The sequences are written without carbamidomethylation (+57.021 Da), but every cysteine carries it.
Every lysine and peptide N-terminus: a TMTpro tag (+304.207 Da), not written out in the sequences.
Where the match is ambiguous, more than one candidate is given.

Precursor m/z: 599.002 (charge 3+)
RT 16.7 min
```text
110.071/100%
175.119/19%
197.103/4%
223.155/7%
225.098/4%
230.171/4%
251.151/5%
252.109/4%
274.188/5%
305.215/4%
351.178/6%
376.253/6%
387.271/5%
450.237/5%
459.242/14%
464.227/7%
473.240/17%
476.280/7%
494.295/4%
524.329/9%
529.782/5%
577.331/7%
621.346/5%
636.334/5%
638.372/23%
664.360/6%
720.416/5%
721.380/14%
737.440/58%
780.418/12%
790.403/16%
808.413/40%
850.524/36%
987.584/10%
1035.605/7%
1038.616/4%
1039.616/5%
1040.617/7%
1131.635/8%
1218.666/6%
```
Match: GNTSGSHIVNHLVR
Conf.: 0.99
Formula: C70[13C]7H128N24[15N]2O23
Monoisotopic mass: 1793.9821 Da
Matched intensity: 89%
Backbone bonds with an ion: 12 of 13
Neutral mass: 1793.984 Da
Order taken from the database: G1-N2
Fragment assignments:
```text
110.071/100% "immonium H"
175.119/19% "y1"
197.103/4% "SH-CO internal"
223.155/7% "HI-CO internal"
225.098/4% "SH internal"
230.171/4% "unknown"
251.151/5% "HI internal"
252.109/4% "NH internal"
274.188/5% "y2"
305.215/4% "whole tag"
351.178/6% "VNH internal"
376.253/6% "unknown"
387.271/5% "y3"
450.237/5% "unknown"
459.242/14% "unknown"
464.227/7% "unknown"
473.240/17% "b7++"
476.280/7% "b2"
494.295/4% "y8++"
524.329/9% "y4"
529.782/5% "b8++"
577.331/7% "b3"
621.346/5% "y5-NH3"
636.334/5% "b10++"
638.372/23% "y5"
664.360/6% "b4"
720.416/5% "y6-NH3"
721.380/14% "b5"
737.440/58% "y6"
780.418/12% "a6"
790.403/16% "b6-H2O"
808.413/40% "b6"
850.524/36% "y7"
987.584/10% "y8"
1035.605/7% "unknown"
1038.616/4% "unknown"
1039.616/5% "unknown"
1040.617/7% "unknown"
1131.635/8% "y10"
1218.666/6% "y11"
```

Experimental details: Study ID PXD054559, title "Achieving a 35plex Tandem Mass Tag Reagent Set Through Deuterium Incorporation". The sample analysed here came from Homo sapiens. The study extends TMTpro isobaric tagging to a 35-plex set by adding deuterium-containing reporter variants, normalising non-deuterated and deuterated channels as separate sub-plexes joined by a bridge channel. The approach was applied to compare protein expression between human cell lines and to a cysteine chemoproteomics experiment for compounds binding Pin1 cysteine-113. Experimental condition: material: cells. Digestion protease: trypsin. Frag. method: HCD.